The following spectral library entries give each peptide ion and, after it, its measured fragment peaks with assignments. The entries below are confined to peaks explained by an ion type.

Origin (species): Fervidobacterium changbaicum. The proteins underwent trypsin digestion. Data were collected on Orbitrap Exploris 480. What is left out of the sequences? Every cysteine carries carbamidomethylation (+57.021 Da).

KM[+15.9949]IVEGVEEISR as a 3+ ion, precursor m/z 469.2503
BEGIN PEAKS
158.093 65 <y1-NH3>
175.119 540 <y1>
262.152 580 <y2>
358.210 125 <y3-NH3>
375.236 426 <y3>
389.218 79 <b3>
486.268 131 <y4-H2O>
488.288 218 <b4>
504.276 727 <y4>
553.332 77 <b5-CH4SO>
615.306 290 <y5-H2O>
633.319 999 <y5>
646.355 135 <a6>
674.353 590 <b6>
773.427 126 <b7>
789.399 105 <y7>
END PEAKS
Confidence in the match: very strong

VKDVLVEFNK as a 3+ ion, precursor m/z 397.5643
BEGIN PEAKS
120.081 473 <imm F>
129.102 999 <y1-H2O>
147.113 297 <y1>
215.102 288 <internal-DV>
229.118 216 <internal-VE>
244.129 440 <y2-NH3>
261.156 954 <y2>
328.186 202 <internal-DVL>
343.200 604 <b3>
408.224 744 <y3>
442.264 599 <b4>
519.257 695 <y4-H2O>
527.354 226 <a5>
537.266 774 <y4>
555.349 523 <b5>
636.338 523 <y5>
END PEAKS
Confidence in the match: very strong

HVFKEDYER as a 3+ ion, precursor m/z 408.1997
BEGIN PEAKS
120.081 58 <imm F>
136.076 999 <imm Y>
175.119 61 <y1>
209.140 16 <a2>
237.134 15 <b2>
366.191 14 <b3-H2O>
467.224 13 <y3>
582.254 20 <y4>
711.296 20 <y5>
END PEAKS
Confidence in the match: very strong

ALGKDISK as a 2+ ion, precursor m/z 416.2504
BEGIN PEAKS
129.102 243 <y1-H2O>
130.086 129 <y1-NH3>
147.113 155 <y1>
157.133 999 <a2>
185.128 161 <b2>
216.134 47 <y2-H2O>
234.145 89 <y2>
242.150 99 <b3>
301.151 110 <internal-GKD>
324.189 97 <y6(2+)>
347.229 89 <y3>
380.731 219 <y7(2+)>
414.236 135 <internal-LGKD>
462.256 101 <y4>
485.276 48 <b5>
590.351 37 <y5>
629.364 49 <y6-H2O>
647.371 798 <y6>
760.460 84 <y7>
END PEAKS
Confidence in the match: very strong